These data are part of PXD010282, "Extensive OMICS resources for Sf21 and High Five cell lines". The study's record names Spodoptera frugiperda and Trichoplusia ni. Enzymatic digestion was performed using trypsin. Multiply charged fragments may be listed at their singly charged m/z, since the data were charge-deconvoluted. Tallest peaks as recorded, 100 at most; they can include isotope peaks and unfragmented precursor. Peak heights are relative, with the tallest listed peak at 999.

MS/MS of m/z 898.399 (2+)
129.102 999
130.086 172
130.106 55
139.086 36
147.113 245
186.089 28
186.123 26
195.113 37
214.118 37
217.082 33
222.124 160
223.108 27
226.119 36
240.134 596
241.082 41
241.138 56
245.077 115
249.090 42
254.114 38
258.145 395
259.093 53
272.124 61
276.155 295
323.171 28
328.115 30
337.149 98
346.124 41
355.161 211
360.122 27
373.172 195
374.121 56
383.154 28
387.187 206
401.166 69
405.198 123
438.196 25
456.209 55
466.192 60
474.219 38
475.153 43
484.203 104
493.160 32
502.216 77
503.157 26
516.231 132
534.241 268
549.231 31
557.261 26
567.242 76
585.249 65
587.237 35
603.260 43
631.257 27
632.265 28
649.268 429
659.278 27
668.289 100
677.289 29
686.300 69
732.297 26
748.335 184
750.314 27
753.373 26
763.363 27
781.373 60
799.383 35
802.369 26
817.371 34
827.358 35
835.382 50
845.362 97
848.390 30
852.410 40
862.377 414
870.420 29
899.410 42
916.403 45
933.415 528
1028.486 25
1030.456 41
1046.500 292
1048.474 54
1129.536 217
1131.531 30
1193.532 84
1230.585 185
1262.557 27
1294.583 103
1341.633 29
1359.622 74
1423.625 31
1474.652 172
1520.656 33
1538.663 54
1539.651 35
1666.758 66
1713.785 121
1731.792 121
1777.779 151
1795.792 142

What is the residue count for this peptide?
Its length is 15 residues.

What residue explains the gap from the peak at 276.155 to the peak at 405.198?
Observed difference: 129.043. Matching residue: glutamate (E). Residue mass: 129.043.

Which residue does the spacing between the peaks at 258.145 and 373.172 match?
gap=115.027; residue=aspartate (D); residue mass=115.027

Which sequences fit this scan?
{"EKDETM(+15.99)LANVDEEEK": "99%"}

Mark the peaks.
129.102,y1-18
130.086,y1-17
130.106,y1-18 iso1
147.113,y1
186.089,int AN
186.123,int NV-28
214.118,int NV
217.082,int DE-28
240.134,b2-18
241.082,int EE-18
241.138,b2-18 iso1
245.077,int DE
249.090,int TM(+15.99)
258.145,b2
259.093,int EE
276.155,y2
328.115,int DET-18
346.124,int DET
355.161,b3-18
373.172,b3
374.121,int DEE
387.187,y3-18
405.198,y3
474.219,a4
484.203,b4-18
493.160,int DETM(+15.99)
502.216,b4
516.231,y4-18
534.241,y4
585.249,b5-18
603.260,b5
631.257,y5-18
649.268,y5
686.300,b6-64
748.335,y6
799.383,b7-64
862.377,y7
870.420,b8-64
916.403,b8-18
933.415,y8
1028.486,y9-18
1030.456,b9-18
1046.500,y9
1129.536,y10-64
1193.532,y10
1230.585,y11-64
1262.557,b11
1294.583,y11
1359.622,y12-64
1423.625,y12
1474.652,y13-64
1538.663,y13
1666.758,y14
1795.792,precursor